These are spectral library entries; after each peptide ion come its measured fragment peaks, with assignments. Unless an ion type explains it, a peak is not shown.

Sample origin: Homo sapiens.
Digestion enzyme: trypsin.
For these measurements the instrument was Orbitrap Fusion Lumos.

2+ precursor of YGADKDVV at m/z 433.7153
118.086	9.72 y1
136.075	100.00 imm(Y)
187.107	2.47 int. DV-CO
193.096	7.30 a2
215.102	1.59 int. DV
221.091	12.13 b2
244.128	8.80 int. DK
292.127	1.58 b3
315.165	1.49 int. ADK
325.641	1.37 b6(2+)
343.198	2.37 int. KDV
359.156	3.03 int. DKD
372.187	4.67 int. GADK
407.157	2.66 b4
430.192	5.60 int. ADKD
458.223	2.82 int. DKDV
460.275	3.08 y4
535.249	1.45 b5
575.303	3.55 y5
632.267	4.22 b6-H2O
646.340	3.56 y6
650.276	8.42 b6
685.352	2.43 y7-H2O
703.361	13.06 y7
721.354	1.66 a7
749.348	3.40 b7
Posterior probability: 0.99

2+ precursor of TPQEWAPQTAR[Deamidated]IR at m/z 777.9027
159.092	9.63 imm(W)
171.112	11.59 a2
175.119	21.61 y1
226.118	13.38 int. PQ
355.161	10.15 int. PQE
456.209	23.21 b4
541.241	10.51 int. PQEW
624.283	7.43 b5-H2O
642.277	8.40 b5
695.313	6.40 b6-H2O
713.322	11.55 b6
769.383	8.42 precursor-NH3(2+)
825.461	8.14 y7-NH3
842.482	100.00 y7
913.516	38.57 y8
1099.598	36.41 y9
1228.637	16.25 y10
1356.695	9.06 y11
Posterior probability: 0.99

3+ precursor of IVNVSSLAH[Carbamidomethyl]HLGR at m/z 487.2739
159.112	6.97 int. VS-CO
175.118	32.93 y1
185.164	100.00 a2
186.123	35.41 int. VN-CO
187.107	11.51 int. VS
201.123	37.73 int. SL
213.159	29.21 b2
214.118	35.89 int. VN
232.139	21.57 y2
327.203	14.99 b3
338.686	18.65 y5(2+)
345.225	18.76 y3
474.260	13.84 y8(2+)
482.282	40.55 y4
517.778	53.59 y9(2+)
567.306	23.46 y10(2+)
624.331	53.67 y11(2+)
673.866	12.59 y12(2+)
676.360	30.24 y5
747.397	40.87 y6
860.480	12.59 y7
947.509	23.20 y8
1034.542	43.98 y9
Posterior probability: 0.90